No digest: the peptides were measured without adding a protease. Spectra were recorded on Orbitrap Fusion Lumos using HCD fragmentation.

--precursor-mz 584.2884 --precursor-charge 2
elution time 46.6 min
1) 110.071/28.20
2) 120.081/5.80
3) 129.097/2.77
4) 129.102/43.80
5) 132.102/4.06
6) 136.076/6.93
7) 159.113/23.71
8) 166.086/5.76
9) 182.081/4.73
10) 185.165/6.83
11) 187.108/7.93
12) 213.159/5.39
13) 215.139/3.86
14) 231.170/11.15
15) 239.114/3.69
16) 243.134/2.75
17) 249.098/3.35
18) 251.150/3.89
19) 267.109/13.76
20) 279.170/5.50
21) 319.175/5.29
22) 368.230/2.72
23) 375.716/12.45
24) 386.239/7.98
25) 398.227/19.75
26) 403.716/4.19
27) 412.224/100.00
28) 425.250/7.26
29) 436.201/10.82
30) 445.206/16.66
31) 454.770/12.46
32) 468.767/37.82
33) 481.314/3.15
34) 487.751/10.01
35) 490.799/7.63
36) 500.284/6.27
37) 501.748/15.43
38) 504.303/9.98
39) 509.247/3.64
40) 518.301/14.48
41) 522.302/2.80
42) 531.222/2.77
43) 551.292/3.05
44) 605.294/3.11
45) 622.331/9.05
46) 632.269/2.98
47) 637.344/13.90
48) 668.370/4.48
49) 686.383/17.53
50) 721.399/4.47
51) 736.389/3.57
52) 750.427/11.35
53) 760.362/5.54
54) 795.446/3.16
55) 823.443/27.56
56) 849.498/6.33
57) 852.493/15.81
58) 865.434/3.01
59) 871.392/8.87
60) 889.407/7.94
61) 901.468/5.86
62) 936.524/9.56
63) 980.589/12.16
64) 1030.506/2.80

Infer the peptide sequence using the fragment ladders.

From precursor m/z 584.2884 and charge 2+, the neutral mass comes to 1166.562 Da.

y series (read from the C-terminus; start 19.018, water plus a proton):
y1 166.086: +147.068 = F
y2 279.170: +113.084 = L/I
y(n) 901.468: +622.298 = a stretch of undetermined residues
y(n) 1030.506: +129.038 = E
Interval from the last y ion to the full peptide (MH+): 137.06 = H

From the N-terminus, the b series, with one proton (1.007) as its origin:
b2 267.109: +266.102 = a gap consistent with E + H
b4 531.222: +264.113 = a gap consistent with T + Y
b5 632.269: +101.047 = T
b6 760.362: +128.093 = K
b7 889.407: +129.045 = E
(MH+ - H2O) less the final b ion: 260.15 = a gap consistent with F + L/I

Sequence with mass gaps: HE(264.113 Da)TKELF. Leu and Ile weigh the same, so both are written L.

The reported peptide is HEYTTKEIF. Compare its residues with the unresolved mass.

YT accounts for the 264.113 gap (calc. 264.111).
Total: 1166.561 Da calculated, 1166.562 Da from the precursor.

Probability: 99%
Ions assigned:
* 166.09 = y1 +F
* 279.17 = y2 +I
* 901.47 = y7
* 1030.51 = y8 +E
* 267.11 = b2 +HE
* 531.22 = b4 +YT
* 632.27 = b5 +T
* 760.36 = b6 +K
* 889.41 = b7 +E
* 445.21 = b7^2+
* 501.75 = b8^2+ +I
* 518.30 = y4-H2O
* 249.10 = b2-H2O
* 871.39 = b7-H2O
* 436.20 = b7-H2O^2+
* 239.11 = a2
* 110.07 = imm H
* 120.08 = imm F
* 136.08 = imm Y
Probably co-isolated: SVKAQTAHIVL, charge 2, m/z 583.85; its peaks: y1 132.10, b2 187.11, y2 231.17, b4 386.24, y4 481.31, b7 686.38, b8 823.44, y8 852.49, b9 936.52, y9 980.59